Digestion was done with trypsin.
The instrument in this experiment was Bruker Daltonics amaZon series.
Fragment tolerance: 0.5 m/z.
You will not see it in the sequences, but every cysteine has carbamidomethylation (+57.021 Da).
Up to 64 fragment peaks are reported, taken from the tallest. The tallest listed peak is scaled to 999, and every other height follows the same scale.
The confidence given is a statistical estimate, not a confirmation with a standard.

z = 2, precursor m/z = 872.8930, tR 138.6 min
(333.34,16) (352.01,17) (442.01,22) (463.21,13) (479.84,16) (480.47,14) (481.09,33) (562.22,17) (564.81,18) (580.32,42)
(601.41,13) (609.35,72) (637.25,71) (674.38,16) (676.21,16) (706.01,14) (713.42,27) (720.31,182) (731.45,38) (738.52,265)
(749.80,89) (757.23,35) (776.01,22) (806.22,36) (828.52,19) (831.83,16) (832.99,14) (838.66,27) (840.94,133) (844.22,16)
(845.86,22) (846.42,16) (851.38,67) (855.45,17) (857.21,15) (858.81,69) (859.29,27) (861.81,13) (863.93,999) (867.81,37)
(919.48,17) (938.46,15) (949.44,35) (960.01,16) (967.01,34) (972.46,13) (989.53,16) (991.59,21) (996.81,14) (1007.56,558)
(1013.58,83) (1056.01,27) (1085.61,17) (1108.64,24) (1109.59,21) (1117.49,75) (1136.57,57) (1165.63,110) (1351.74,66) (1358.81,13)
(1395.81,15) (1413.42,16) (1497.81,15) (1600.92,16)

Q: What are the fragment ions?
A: y5 at 738.52, y8 at 1007.56, y9 at 1108.64, y10 at 1165.63, y12 at 1351.74, y13^2 at 749.80, b5 at 580.32, b6 at 637.25, b11 at 1136.57, b7-18 or y5-18 at 720.31, parent-18^2 at 863.93, y9 iso1 at 1109.59

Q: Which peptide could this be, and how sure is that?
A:
* VFM[Oxidation]GEGTPTAEEFWK [99%]

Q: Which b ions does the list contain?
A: b5, b6 and b11.

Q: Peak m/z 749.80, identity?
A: The peak at m/z 749.80 comes from y13^2, that is, the last 13 residues (MGEGTPTAEEFWK), charge 2+.

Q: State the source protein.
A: sulfate adenylyltransferase (sat, A0A5K7ZVZ8, Desulfosarcina ovata), residues 137 to 151 (other genes whose proteins hold it: 1).